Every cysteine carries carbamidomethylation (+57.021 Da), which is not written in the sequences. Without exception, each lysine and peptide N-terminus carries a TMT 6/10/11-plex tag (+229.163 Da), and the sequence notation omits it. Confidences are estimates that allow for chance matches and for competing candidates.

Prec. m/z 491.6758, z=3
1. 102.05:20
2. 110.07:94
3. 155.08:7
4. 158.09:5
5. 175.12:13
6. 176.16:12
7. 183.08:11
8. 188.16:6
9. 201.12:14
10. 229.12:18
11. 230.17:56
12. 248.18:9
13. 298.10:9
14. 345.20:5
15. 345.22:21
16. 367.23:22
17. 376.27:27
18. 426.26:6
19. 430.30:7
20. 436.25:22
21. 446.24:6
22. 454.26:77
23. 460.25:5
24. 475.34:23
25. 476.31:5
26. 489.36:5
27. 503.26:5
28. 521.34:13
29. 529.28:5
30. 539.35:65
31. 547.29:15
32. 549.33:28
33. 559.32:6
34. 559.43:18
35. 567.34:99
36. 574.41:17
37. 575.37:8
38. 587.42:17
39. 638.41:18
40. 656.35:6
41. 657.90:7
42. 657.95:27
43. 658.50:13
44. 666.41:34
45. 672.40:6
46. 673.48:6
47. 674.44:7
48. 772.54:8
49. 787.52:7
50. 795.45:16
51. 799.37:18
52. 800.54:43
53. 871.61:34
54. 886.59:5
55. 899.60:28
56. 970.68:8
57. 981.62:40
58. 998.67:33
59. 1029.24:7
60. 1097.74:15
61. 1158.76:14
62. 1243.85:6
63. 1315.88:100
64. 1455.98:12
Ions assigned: 376.27: y1, 475.34: y2, 574.41: y3, 673.48: y4, 787.52: y5, 886.59: y6, 587.42: b1, 800.54: b3, 899.60: b4, 998.67: b5, 1097.74: b6, 559.43: a1, 658.50: a2, 772.54: a3, 871.61: a4, 970.68: a5, 230.17: whole tag
Likeliest peptide: KVNVVVK - 0.99
Formula: C60[13C]12H128N13[15N]3O15
Theoretical neutral mass: 1472.0059 Da
Precursor error: -0.2 ppm
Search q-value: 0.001
From protein: Complement component C3 (NvC3-1, B9X080)
Protein positions: 158-164
Organism: Nematostella vectensis
Neutral mass: 1472.006 Da
Order not shown by the fragments: none

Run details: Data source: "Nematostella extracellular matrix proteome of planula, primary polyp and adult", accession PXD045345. The biological source of the sample is Nematostella vectensis. Experimental condition: material: decellularized mesoglea (extracellular matrix). The digestion used trypsin. The instrument was Q Exactive.